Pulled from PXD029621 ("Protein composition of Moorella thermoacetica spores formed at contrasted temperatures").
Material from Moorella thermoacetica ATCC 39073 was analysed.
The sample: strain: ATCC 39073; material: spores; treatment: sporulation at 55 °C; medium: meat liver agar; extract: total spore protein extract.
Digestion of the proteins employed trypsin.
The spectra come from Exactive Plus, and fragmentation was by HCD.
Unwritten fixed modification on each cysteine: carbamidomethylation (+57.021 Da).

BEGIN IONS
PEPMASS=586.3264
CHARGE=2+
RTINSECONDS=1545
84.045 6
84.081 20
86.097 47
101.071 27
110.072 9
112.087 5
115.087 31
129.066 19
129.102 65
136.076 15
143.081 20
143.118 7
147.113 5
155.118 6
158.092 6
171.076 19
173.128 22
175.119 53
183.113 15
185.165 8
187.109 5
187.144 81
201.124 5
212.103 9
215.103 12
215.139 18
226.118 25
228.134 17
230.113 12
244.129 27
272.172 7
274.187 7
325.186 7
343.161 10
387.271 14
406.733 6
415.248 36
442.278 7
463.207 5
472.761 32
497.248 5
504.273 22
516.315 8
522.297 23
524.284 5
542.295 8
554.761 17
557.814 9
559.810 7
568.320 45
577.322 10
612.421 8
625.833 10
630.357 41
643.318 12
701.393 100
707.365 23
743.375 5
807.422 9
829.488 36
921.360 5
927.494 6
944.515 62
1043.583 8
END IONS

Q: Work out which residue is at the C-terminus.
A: Arginine [R].

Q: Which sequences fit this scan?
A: GAVDKANELVR [99%]

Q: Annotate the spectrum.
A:
* 84.045 = imm E-H2O
* 84.081 = imm K-NH3
* 86.097 = imm L/I
* 101.071 = a2
* 112.087 = imm R-NH3
* 129.066 = b2
* 158.092 = y1-NH3
* 175.119 = y1
* 187.109 = int(VD-CO)
* 215.103 = int(VD)
* 228.134 = b3
* 244.129 = int(DK)
* 274.187 = y2
* 343.161 = b4
* 387.271 = y3
* 406.733 = y7-NH3²⁺
* 415.248 = y7²⁺
* 472.761 = y8²⁺
* 516.315 = y4
* 522.297 = y9²⁺
* 524.284 = b6-H2O
* 542.295 = b6
* 557.814 = y10²⁺
* 577.322 = precursor-H2O²⁺
* 630.357 = y5
* 701.393 = y6
* 829.488 = y7
* 927.494 = y8-NH3
* 944.515 = y8
* 1043.583 = y9